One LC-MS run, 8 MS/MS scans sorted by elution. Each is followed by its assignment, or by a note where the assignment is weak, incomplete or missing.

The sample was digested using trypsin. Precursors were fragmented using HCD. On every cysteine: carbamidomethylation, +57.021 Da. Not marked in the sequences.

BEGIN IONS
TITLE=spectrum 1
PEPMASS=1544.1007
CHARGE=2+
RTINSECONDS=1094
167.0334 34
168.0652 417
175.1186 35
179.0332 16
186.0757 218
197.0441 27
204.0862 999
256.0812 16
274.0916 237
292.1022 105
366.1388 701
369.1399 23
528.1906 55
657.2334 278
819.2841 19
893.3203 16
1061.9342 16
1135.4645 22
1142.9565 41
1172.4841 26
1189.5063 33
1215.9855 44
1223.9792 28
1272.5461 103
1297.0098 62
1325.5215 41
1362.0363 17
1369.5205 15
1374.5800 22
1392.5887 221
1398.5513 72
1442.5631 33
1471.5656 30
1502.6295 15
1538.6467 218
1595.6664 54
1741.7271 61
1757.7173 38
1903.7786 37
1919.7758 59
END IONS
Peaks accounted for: no assignments
Candidate sequences: not identified

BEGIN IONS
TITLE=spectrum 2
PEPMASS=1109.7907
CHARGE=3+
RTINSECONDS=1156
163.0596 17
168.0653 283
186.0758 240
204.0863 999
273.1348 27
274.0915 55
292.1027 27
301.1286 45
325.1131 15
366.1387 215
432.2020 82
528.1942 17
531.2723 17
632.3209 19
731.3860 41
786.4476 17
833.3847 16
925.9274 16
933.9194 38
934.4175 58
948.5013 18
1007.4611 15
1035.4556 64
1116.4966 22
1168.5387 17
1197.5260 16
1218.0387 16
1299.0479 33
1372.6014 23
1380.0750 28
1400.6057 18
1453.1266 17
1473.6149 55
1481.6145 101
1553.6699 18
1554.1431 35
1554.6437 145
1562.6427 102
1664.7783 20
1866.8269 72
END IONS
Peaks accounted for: 168.07 = HexNAc-2H2O oxonium, 186.08 = HexNAc-H2O oxonium, 204.09 = HexNAc oxonium, 273.13 = a2, 301.13 = b2, 366.14 = HexHexNAc oxonium, 432.20 = y3, 528.19 = Hex2HexNAc oxonium, 531.27 = y4, 632.32 = y5, 731.39 = y6, 933.92 = Y1++, 934.42 = Y1++ 13C, 1035.46 = Y2++, 1116.50 = Y3++, 1197.53 = Y4++, 1866.83 = Y1
Candidate sequences:
1) HYTNSSQDVTVPCR carrying about 1664 Da of N-glycan of unsettled composition | 90%

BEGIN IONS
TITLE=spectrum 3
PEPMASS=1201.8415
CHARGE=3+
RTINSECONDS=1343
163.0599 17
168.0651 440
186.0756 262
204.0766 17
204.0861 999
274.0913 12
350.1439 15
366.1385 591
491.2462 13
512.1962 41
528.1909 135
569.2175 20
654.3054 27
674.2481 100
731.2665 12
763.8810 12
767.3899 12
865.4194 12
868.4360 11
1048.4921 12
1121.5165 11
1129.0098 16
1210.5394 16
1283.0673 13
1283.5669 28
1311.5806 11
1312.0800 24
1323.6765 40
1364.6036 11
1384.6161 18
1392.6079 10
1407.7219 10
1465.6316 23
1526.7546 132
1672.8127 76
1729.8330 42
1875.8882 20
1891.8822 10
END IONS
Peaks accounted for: 168.07 = HexNAc-2H2O oxonium, 186.08 = HexNAc-H2O oxonium, 204.09 = HexNAc oxonium, 366.14 = HexHexNAc oxonium, 491.25 = y4, 512.20 = HexHexNAcFuc oxonium, 528.19 = Hex2HexNAc oxonium, 654.31 = y5, 763.88 = Y1++, 767.39 = y6, 865.42 = Y2++, 868.44 = y7, 1323.68 = Y0, 1526.75 = Y1, 1672.81 = Y1+Fuc, 1729.83 = Y2, 1875.89 = Y2+Fuc, 1891.88 = Y3
Candidate sequences:
1) IVNETLYENTK carrying about 2280 Da of N-glycan of unsettled composition | 90%

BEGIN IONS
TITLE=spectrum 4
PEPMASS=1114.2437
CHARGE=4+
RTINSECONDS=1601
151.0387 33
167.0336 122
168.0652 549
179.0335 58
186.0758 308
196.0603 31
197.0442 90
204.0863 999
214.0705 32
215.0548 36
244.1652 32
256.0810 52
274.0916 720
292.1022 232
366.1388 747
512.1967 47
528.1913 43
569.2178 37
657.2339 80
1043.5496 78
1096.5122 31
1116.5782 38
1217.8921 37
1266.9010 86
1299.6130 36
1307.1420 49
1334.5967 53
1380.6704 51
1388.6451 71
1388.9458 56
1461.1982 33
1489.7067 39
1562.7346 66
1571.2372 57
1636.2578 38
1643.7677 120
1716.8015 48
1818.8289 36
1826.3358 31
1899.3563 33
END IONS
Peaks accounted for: no assignments
Candidate sequences: no peptide assigned

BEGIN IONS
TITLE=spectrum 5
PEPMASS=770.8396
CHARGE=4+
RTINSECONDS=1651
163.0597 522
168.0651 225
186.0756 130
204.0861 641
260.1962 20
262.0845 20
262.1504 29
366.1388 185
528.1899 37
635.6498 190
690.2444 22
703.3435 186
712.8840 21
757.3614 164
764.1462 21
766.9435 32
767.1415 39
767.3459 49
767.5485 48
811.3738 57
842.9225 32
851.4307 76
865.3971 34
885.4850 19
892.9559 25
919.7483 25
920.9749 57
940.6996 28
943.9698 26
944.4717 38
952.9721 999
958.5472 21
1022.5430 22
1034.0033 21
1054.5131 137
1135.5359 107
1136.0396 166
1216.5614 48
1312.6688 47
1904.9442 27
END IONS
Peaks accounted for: 168.07 = HexNAc-2H2O oxonium, 186.08 = HexNAc-H2O oxonium, 204.09 = HexNAc oxonium, 260.20 = y2, 366.14 = HexHexNAc oxonium, 528.19 = Hex2HexNAc oxonium, 635.65 = Y1+++, 703.34 = Y2+++, 712.88 = y12++, 757.36 = Y3+++, 811.37 = Y4+++, 851.43 = Y0++, 865.40 = Y5+++, 885.49 = y7, 952.97 = Y1++, 958.55 = y8-CH4SO, 1022.54 = y8, 1054.51 = Y2++, 1135.54 = Y3++, 1136.04 = Y3++ 13C, 1216.56 = Y4++, 1904.94 = Y1
Candidate sequences:
1) YN[+1378.4757]TSTLHHDIM[+15.9949]LLK | 90%
Modifications: an N-glycan of composition HexNAc2Hex6 on N2 and oxidation on M11
Formula: C127H206N22O63S
Mass error: -0.6 ppm
Bonds covered: 4 of 13
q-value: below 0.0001

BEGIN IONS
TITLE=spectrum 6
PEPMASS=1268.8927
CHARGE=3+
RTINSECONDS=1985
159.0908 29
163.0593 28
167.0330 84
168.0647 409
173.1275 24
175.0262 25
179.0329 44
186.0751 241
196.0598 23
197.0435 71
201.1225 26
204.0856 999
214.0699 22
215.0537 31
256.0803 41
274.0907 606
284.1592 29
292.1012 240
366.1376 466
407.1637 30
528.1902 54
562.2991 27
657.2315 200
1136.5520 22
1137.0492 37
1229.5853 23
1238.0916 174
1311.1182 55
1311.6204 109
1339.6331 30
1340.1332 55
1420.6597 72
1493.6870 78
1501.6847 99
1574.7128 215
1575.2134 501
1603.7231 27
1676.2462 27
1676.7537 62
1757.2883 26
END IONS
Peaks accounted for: no assignments
Candidate sequences: none found

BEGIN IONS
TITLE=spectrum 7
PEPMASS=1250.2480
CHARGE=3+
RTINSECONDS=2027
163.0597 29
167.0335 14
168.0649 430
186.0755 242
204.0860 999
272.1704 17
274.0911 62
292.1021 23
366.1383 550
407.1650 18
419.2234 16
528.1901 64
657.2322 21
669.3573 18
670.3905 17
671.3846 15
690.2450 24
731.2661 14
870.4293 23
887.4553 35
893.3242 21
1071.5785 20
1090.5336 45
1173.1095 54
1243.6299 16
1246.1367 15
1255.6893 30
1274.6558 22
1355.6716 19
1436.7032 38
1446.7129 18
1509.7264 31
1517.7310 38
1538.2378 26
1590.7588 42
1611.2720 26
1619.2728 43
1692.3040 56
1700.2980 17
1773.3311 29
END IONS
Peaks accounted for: no assignments
Candidate sequences: none found

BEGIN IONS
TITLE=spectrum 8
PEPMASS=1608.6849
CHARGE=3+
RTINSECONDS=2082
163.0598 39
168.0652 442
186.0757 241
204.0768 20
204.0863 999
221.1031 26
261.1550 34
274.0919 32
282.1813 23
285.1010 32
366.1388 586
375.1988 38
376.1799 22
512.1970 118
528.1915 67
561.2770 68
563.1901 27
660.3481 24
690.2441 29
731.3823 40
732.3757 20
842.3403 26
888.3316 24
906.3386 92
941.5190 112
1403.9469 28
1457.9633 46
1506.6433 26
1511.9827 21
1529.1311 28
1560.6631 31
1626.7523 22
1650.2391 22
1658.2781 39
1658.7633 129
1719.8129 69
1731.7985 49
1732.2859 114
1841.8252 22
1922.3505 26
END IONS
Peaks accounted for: no assignments
Candidate sequences: no confident match